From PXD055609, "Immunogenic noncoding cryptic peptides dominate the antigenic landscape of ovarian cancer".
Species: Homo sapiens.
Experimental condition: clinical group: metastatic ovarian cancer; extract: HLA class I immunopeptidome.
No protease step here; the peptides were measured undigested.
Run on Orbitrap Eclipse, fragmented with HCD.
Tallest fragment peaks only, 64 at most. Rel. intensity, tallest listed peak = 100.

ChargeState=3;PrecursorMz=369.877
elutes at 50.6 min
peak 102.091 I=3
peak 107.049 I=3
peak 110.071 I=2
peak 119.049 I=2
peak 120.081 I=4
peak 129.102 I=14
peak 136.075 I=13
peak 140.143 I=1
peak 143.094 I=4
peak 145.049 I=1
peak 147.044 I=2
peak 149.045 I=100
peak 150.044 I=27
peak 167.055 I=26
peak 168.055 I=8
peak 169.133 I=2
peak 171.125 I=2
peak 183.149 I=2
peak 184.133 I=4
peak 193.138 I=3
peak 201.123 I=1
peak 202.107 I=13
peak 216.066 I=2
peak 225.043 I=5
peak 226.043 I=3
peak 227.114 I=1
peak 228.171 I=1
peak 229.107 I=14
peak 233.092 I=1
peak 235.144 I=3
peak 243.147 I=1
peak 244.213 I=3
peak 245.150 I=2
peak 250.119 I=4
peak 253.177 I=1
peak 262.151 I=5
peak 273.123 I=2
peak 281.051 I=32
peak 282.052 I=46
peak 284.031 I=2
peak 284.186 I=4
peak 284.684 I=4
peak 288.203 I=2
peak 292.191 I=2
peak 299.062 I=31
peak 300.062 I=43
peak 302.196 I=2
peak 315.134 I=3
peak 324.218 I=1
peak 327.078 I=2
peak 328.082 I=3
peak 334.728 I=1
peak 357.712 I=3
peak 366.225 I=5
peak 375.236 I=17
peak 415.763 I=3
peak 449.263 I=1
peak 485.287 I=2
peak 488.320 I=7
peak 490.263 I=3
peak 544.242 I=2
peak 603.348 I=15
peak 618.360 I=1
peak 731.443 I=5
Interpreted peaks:
136.075	imm(Y)
250.119	a2
288.203	y2
357.712	y6-17(2+)
366.225	y6(2+)
375.236	y3
415.763	y7(2+)
488.320	y4
603.348	y5
731.443	y6
Best candidate: NYVKDLSRL
How sure: 0.90
Mods: none
Monoisotopic mass: 1106.6084 Da
Explained intensity: 14%
Cleavages seen: 6 of 8
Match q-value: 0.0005
Neutral mass: 1106.609 Da